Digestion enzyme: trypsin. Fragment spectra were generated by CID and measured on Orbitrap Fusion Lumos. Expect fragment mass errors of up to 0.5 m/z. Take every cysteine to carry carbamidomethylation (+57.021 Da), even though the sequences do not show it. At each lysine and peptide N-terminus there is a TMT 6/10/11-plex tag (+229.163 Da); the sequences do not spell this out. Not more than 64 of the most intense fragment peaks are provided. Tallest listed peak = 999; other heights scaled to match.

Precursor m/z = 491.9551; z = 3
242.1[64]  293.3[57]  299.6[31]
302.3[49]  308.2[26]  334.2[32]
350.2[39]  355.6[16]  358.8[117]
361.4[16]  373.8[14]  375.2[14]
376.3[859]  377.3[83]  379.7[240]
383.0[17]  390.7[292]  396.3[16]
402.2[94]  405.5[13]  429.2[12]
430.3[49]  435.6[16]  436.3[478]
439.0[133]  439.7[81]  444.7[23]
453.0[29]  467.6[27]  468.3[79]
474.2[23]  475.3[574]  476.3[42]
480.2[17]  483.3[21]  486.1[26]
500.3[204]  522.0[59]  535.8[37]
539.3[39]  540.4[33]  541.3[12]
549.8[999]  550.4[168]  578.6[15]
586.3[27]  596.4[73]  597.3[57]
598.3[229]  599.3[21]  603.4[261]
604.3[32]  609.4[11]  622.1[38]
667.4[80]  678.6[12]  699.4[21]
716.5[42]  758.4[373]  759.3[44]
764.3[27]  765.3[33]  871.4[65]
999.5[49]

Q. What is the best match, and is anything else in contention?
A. DGPVCLQVK
Certainty: very high, 99%

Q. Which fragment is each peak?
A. b4++ 299.6, y3++ 302.3, y4++ 358.8, y1 376.3, y1 isotope 377.3, b5++ 379.7, b2 402.2, b6++ 436.3, y5++ 439.0, y2 475.3, y2 isotope 476.3, b7++ 500.3, b8++ 549.8, y3-NH3 586.3, b4 598.3, b4 isotope 599.3, y3 603.4, y3 isotope 604.3, y4-NH3 699.4, y4 716.5, b5 758.4, b5 isotope 759.3, b6 871.4, b7 999.5

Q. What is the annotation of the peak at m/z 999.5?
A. You are looking at b7 at m/z 999.5, which corresponds to the first 7 residues (DGPVCLQ), charge 1+.

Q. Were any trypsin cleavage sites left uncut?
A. The peptide contains none.

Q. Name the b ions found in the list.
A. b2, b4, b5, b6, b7 and b8.